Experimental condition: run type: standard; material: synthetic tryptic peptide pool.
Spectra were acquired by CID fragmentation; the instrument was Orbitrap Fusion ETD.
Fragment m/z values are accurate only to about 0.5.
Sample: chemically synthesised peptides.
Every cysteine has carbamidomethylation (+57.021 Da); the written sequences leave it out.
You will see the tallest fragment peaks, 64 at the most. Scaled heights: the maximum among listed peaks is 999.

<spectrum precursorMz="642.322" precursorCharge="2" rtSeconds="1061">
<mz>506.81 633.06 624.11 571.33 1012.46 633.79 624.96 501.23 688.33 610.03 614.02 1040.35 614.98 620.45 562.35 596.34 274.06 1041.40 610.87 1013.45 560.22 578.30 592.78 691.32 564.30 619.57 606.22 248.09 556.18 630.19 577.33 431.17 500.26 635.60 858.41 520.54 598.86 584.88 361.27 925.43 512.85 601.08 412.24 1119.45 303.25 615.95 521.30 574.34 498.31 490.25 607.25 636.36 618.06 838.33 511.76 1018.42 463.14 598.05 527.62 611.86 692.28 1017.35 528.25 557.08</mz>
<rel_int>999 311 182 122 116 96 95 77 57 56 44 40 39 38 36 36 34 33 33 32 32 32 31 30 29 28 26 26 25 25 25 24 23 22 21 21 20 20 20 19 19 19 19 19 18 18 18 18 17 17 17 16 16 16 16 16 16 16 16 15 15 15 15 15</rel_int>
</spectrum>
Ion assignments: 431.17 y4, 506.81 y10^2, 560.22 y5, 571.33 y11^2, 578.30 b7-H2O, 596.34 b7, 633.06 parent-H2O^2, 688.33 y6, 858.41 y8, 1012.46 y10, 1013.45 y10+i
Assignment: AAEPGGLQEQAGR - 0.99
Chemical formula: C52H86N18O20
Monoisotopic mass: 1282.6266 Da
Intensity explained: 53%
Backbone bonds with an ion: 6 of 12
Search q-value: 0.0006
Cleavage: one end was not made by the enzyme
Residues the ladder does not order: P4-G5, G6-L7, Q10-R13